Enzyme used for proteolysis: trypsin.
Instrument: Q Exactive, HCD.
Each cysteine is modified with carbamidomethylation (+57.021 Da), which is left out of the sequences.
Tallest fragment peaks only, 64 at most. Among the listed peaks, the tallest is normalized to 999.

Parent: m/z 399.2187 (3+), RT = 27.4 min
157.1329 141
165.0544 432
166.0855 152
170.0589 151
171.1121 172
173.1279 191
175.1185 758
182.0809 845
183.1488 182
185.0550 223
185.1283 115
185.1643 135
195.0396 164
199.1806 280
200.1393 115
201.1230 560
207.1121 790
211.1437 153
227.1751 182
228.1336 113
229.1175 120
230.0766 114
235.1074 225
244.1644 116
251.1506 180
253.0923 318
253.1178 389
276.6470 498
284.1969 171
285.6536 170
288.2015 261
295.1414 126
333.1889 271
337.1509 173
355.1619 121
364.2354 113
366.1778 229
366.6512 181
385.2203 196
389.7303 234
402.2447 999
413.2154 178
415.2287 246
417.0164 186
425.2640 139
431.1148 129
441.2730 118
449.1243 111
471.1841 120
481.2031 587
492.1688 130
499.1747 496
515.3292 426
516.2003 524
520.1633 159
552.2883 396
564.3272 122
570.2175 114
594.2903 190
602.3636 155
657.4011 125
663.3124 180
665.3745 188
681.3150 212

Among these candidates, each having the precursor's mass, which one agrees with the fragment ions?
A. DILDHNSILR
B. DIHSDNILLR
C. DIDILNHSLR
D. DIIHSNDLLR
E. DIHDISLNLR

The peptide is DIHDISLNLR (E).

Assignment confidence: 0.99
Peak identities:
402.2447: y3
175.1185: y1
481.2031: b4
201.1230: a2
515.3292: y4
288.2015: y2
366.1778: b3
681.3150: b6
385.2203: y3-NH3
594.2903: b5
663.3124: b6-H2O
602.3636: y5
229.1175: b2